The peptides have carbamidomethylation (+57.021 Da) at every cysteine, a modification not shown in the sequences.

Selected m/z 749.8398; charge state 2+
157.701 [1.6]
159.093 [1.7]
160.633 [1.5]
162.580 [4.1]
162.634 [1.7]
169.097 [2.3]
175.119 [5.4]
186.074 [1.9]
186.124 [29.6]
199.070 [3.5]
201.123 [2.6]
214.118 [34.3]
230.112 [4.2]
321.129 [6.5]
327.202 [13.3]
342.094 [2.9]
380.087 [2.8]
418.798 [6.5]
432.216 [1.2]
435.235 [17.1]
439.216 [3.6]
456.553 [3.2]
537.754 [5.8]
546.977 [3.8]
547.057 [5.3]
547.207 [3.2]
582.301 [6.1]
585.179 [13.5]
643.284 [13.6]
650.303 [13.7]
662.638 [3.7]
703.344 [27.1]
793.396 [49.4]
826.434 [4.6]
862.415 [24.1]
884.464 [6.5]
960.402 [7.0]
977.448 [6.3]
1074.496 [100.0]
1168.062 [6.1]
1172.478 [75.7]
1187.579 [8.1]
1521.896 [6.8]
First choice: NVLPDS[+79.9663]PNFPYR (confidence 99%)
Precursor error: -0.2 ppm; Intensity explained: 74%; Cleavages seen: 7 of 11; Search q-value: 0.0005; Precursor neutral mass: 1497.665 Da; Residues whose order the peaks leave open: N1-V2, P4-D5, P7-N8, P10-Y11
Assigned peaks:
175.119 y1
435.235 y3
582.301 y4
793.396 y6
960.402 y7
1172.478 y9
643.284 y10(2+)
214.118 b2
327.202 b3
862.415 y7-H3PO4
977.448 y8-H3PO4
1074.496 y9-H3PO4
537.754 y9-H3PO4(2+)
1187.579 y10-H3PO4
186.124 a2
380.087 PDS[+79.9663] internal

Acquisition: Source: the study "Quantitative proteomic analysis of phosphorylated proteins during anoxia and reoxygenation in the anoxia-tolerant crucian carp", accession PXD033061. Derived from Carassius carassius. Conditions of this sample: material: brain; extract: phosphopeptides (TiO2 enrichment). Proteins were digested with trypsin. Note that the instrument was Q Exactive.